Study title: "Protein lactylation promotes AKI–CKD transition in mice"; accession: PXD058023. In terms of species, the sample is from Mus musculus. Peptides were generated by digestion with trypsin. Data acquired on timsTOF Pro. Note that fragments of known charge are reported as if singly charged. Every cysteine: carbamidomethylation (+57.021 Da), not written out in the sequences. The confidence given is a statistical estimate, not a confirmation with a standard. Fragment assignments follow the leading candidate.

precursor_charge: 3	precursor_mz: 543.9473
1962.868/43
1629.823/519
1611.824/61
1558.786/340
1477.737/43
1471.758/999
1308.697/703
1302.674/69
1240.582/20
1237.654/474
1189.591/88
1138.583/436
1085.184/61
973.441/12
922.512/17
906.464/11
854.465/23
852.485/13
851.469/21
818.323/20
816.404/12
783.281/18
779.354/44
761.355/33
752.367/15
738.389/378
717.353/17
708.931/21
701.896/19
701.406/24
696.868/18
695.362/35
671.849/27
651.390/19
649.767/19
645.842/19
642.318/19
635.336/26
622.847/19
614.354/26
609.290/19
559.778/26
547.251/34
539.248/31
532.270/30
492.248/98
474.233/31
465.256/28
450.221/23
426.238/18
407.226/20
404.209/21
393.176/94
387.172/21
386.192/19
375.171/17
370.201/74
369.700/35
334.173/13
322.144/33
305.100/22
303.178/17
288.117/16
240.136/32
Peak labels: 738.389 y_5, 369.700 y_5²⁺, 851.469 y_6, 426.238 y_6²⁺, 922.512 y_7, 1138.583 y_9, 1237.654 y_10, 1308.697 y_11, 1471.758 y_12, 1558.786 y_13, 322.144 b_3, 393.176 b_4, 492.248 b_5, 779.354 b_8, 645.842 y_11-H2O²⁺, 375.171 b_4-H2O, 474.233 b_5-H2O, 761.355 b_8-H2O, 1629.823 p, 288.117 internal-SEA
Sequence: ASYAVSEAIPK[hydroxyisobutyryl]DHR
Assignment confidence: 0.85
Other contenders: none of these (confidence 0.15)
Modifications: hydroxyisobutyrylation on K11
Molecular formula: C71H112N20O24
Calculated mass: 1628.8158 Da
Bonds covered: 8 of 13
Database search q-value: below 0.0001
From protein: Xaa-Pro aminopeptidase 1 (Xpnpep1, Q6P1B1)
Residues: 294-307
Order not fixed by the main ion series: S6-E7, P10-R14